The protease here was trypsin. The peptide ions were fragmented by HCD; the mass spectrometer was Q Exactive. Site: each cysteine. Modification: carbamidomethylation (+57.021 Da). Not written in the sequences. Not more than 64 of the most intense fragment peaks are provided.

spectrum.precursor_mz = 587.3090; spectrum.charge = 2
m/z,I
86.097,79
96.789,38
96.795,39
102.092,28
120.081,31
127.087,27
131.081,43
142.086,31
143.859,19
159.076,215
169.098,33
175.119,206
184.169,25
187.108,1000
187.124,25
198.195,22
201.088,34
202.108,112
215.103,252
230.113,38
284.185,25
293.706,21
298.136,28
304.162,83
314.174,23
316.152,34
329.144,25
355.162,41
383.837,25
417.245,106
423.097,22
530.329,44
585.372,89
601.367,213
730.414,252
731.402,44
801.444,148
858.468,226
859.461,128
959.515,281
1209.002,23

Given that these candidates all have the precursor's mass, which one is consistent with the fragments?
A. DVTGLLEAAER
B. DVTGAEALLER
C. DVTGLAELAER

Choose B, DVTGAEALLER.

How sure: 0.99
Ions assigned: 175.119 (y1), 304.162 (y2), 417.245 (y3), 530.329 (y4), 601.367 (y5), 730.414 (y6), 801.444 (y7), 858.468 (y8), 959.515 (y9), 215.103 (b2), 316.152 (b3), 298.136 (b3-H2O), 355.162 (b4-H2O), 187.108 (a2), 131.081 (internal-TG-CO), 159.076 (internal-TG), 201.088 (internal-AE), 230.113 (internal-TGA), 314.174 (internal-EAL), 329.144 (internal-GAEA), 86.097 (Imm-L/I)